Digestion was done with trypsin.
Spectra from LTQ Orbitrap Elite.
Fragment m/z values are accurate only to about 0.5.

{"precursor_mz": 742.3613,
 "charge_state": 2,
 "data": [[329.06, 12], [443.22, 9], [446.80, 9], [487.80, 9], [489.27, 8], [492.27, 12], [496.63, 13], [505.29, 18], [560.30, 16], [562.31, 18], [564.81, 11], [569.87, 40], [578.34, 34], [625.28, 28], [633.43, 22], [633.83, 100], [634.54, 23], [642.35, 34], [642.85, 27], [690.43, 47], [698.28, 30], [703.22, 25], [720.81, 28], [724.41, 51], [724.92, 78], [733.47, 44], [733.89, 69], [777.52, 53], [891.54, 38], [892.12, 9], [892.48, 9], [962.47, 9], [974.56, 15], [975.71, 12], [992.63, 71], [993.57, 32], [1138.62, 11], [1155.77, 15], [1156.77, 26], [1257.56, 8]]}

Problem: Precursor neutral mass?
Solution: The neutral mass is 1482.708 Da, from (m/z − 1.00728) × 2.

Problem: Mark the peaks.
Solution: 505.29 y4; 562.31 y5 +G; 690.43 y6 +Q; 777.52 y7 +S; 891.54 y8 +N; 992.63 y9 +T; 1155.77 y10 +Y; 578.34 y10++; 642.35 y11++ +Q; 329.06 b3 +AEQ; 492.27 b4 +Y; 974.56 y9-H2O; 1138.62 y10-NH3; 633.43 y11-H2O++; 962.47 b9-NH3; 733.47 p-H2O++; 975.71 y9-H2O M+1; 993.57 y9 M+1

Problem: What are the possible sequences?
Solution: AEQYTNSQGTTRK
P(correct): 0.99

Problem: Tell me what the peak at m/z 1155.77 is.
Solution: The signal at m/z 1155.77 corresponds to y10, namely the last 10 residues (YTNSQGTTRK), charge 1+.

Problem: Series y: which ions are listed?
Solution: y4, y5, y6, y7, y8, y9, y10 and y11.